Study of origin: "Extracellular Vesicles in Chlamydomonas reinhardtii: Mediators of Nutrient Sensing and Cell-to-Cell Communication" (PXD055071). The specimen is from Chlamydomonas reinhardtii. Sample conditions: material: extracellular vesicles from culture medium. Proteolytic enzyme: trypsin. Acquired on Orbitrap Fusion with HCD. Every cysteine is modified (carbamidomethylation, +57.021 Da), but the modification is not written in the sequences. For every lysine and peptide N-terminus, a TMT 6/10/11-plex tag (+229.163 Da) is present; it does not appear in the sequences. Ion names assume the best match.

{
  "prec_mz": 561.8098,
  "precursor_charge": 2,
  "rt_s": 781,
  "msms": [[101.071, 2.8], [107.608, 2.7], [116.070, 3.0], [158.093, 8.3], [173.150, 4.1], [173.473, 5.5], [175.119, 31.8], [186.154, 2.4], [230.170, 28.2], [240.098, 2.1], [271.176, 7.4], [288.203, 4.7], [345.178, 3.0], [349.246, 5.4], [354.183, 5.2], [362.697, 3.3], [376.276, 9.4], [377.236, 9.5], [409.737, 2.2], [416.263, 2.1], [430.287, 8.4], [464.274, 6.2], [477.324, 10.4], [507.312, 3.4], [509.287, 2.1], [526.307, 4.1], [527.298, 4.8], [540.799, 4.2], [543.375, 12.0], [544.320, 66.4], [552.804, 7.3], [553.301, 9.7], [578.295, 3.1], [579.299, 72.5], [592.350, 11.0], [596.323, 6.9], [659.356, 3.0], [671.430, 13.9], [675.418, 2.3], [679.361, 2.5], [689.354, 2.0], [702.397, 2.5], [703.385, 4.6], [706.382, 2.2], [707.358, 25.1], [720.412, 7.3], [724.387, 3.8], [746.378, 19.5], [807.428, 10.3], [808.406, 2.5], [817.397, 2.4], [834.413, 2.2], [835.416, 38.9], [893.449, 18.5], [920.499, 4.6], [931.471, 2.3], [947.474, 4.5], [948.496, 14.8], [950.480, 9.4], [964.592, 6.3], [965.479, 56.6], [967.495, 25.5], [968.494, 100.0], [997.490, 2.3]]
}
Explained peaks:
ion	m/z
y1 +R	175.119
y2 +L	288.203
y3 +Q	416.263
y4 +Q	544.320
y5 +D	659.356
y6 +S	746.378
b1 +F	377.236
b2 +S	464.274
b3 +D	579.299
b4 +Q	707.358
b5 +Q	835.416
b6 +L	948.496
y1-NH3	158.093
y2-NH3	271.176
y4-H2O	526.307
y4-NH3	527.298
b4-H2O	689.354
b5-H2O	817.397
b6-NH3	931.471
a1	349.246
a4	679.361
precursor-H2O++	552.804
precursor-NH3++	553.301
Q immonium	101.071
whole tag	230.170
Likeliest peptide: FSDQQLR
Confidence in the match: near certain
Other possibilities: nothing close
Backbone bonds with an ion: 6 of 6 | Organism: Chlamydomonas reinhardtii